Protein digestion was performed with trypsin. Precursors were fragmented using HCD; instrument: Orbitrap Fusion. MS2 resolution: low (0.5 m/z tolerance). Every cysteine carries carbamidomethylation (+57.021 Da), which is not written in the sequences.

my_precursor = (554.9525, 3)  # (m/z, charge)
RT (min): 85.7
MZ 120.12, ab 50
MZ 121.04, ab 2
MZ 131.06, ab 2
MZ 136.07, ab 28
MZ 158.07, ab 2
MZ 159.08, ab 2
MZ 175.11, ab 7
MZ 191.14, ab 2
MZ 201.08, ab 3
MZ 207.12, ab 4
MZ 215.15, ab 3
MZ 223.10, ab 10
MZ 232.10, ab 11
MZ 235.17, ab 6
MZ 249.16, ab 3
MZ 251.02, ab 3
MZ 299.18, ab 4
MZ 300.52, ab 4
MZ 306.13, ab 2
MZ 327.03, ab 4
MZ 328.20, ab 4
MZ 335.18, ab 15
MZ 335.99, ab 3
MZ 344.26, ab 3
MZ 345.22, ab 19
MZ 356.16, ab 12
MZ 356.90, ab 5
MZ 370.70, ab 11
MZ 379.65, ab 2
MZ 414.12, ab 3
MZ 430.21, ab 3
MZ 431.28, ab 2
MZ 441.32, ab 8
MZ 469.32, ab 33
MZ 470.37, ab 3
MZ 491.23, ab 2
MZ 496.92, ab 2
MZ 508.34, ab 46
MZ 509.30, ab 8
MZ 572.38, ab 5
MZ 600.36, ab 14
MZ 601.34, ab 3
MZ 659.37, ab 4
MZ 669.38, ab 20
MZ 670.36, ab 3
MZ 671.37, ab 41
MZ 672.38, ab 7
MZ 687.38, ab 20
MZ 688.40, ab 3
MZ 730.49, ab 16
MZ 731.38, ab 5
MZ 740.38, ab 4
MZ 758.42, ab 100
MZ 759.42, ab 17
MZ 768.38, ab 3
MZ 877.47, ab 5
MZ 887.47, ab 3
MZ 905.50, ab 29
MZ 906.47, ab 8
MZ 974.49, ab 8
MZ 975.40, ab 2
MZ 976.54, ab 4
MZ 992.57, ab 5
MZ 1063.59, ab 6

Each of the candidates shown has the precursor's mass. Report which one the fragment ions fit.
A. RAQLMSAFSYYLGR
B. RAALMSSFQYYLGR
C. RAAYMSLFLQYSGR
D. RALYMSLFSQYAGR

RAQLMSAFSYYLGR, choice A.

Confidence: confident, 99%
Fragment assignments:
| m/z | ion |
|---|---|
| 120.12 | F immonium |
| 136.07 | Y immonium |
| 158.07 | y1-NH3 |
| 175.11 | y1 |
| 215.15 | y2-NH3 |
| 232.10 | y2 |
| 235.17 | b4(2+) |
| 335.18 | b6-H2O(2+) |
| 344.26 | b6(2+) |
| 345.22 | y3 |
| 356.16 | b3 |
| 370.70 | b7-H2O(2+) |
| 441.32 | a4 |
| 469.32 | b4 |
| 470.37 | b4 isotope |
| 491.23 | y4-NH3 |
| 496.92 | b9(2+) |
| 508.34 | y4 |
| 509.30 | y4 isotope |
| 572.38 | a5 |
| 600.36 | b5 |
| 601.34 | b5 isotope |
| 669.38 | b6-H2O |
| 671.37 | y5 |
| 672.38 | y5 isotope |
| 687.38 | b6 |
| 688.40 | b6 isotope |
| 758.42 | y6 or b7 |
| 905.50 | y7 or b8 |
| 974.49 | b9-H2O |
| 975.40 | b9-H2O isotope |
| 976.54 | y8 |
| 992.57 | b9 |
| 1063.59 | y9 |